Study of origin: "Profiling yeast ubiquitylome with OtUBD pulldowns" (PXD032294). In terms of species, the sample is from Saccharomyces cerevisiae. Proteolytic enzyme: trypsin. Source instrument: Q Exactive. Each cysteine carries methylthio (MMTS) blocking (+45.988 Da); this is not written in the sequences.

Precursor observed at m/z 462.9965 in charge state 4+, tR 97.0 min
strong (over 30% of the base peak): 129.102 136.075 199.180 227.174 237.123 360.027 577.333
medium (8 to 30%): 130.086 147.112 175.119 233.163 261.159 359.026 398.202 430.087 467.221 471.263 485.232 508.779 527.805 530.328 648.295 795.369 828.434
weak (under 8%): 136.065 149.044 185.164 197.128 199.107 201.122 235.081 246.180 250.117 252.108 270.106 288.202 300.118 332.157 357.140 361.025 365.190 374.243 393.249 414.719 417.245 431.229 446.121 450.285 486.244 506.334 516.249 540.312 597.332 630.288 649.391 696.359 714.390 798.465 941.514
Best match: KGPDSYFLINHPAYVK
How sure: 99%
Could also be: n/a
Modifications: none | Elemental formula: C88H129N21O23 | Theoretical neutral mass: 1847.9570 Da | Mass error: -0.1 ppm | Share of listed intensity explained: 42% | Cleavages seen: 10 of 15 | Protein: Nucleolar pre-ribosomal-associated protein 2 (URB2, P47108) | Residues: 390-405 | Order not fixed by the main ion series: K1-D4, P12-Y14
Matched peaks:
- 136.075: immonium Y
- 577.333: y5+
- 129.102: y1-H2O+
- 648.295: b6+
- 147.112: y1+
- 130.086: y1-NH3+
- 485.232: b5+
- 828.434: y7+
- 795.369: b7+
- 398.202: b4+
- 471.263: y8++
- 467.221: b5-H2O+
- 527.805: y9++
- 332.157: internal PAY
- 630.288: b6-H2O+
- 714.390: y6+
- 414.719: y7++
- 246.180: y2+
- 365.190: internal INH
- 941.514: y8+
- 357.140: internal GPDS
- 300.118: internal PDS
- 431.229: internal PAYV
- 374.243: internal FLI
- 270.106: internal GPD